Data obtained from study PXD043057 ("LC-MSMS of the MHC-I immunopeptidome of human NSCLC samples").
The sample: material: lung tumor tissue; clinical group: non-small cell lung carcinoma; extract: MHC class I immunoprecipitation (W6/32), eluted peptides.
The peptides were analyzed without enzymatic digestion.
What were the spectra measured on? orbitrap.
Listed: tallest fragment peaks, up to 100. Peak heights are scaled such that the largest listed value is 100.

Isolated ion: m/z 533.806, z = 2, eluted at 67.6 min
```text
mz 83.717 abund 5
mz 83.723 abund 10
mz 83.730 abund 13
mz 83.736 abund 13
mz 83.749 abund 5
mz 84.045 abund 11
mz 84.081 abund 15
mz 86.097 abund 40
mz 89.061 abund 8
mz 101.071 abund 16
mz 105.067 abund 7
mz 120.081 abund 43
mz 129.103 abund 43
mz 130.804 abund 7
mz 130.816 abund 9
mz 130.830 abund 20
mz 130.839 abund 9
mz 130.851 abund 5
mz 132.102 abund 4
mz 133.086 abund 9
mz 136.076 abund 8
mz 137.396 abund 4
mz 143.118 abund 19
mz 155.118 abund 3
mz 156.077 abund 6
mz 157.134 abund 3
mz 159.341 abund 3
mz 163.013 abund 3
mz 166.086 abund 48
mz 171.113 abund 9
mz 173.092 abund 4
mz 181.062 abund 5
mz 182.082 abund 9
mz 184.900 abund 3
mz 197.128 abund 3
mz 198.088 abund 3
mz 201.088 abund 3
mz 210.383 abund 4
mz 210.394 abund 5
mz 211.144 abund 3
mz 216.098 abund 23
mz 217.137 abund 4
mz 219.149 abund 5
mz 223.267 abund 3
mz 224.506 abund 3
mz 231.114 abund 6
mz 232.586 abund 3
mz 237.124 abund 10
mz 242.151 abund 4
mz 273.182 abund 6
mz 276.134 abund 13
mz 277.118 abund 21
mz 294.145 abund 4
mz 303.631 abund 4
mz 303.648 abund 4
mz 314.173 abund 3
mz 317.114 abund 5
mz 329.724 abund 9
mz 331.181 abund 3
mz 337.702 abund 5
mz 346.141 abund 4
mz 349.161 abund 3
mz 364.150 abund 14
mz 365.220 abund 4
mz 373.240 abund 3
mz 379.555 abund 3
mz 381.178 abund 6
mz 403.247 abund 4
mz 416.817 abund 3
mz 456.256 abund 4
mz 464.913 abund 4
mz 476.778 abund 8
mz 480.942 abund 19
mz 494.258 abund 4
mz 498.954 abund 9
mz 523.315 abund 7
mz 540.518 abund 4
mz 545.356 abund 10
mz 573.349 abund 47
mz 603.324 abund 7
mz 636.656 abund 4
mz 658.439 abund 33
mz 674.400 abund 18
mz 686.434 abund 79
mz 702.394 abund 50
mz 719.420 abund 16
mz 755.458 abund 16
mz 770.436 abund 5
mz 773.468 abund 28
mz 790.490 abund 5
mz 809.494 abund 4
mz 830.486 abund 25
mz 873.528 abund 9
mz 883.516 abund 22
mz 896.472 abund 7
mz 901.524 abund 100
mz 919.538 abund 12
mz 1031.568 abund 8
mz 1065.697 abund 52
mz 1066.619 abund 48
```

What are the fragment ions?
84.045: imm Q-NH3, 86.097: imm L/I, 101.071: imm Q, 120.081: imm F, 166.086: y1, 219.149: a2, 276.134: y2-H2O, 277.118: y2-NH3, 294.145: y2, 364.150: y3-NH3, 381.178: y3, 403.247: b3, 494.258: y4, 545.356: a5, 573.349: b5, 658.439: a6, 686.434: b6, 755.458: b7-H2O, 773.468: b7, 873.528: a8, 883.516: b8-H2O, 901.524: b8, 919.538: y8

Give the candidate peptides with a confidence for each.
FVRAVISQF [firm]

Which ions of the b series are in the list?
b3, b5, b6, b7 and b8.

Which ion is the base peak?
The ion at m/z 901.524 is b8, corresponding to the first 8 residues (FVRAVISQ), charge 1+.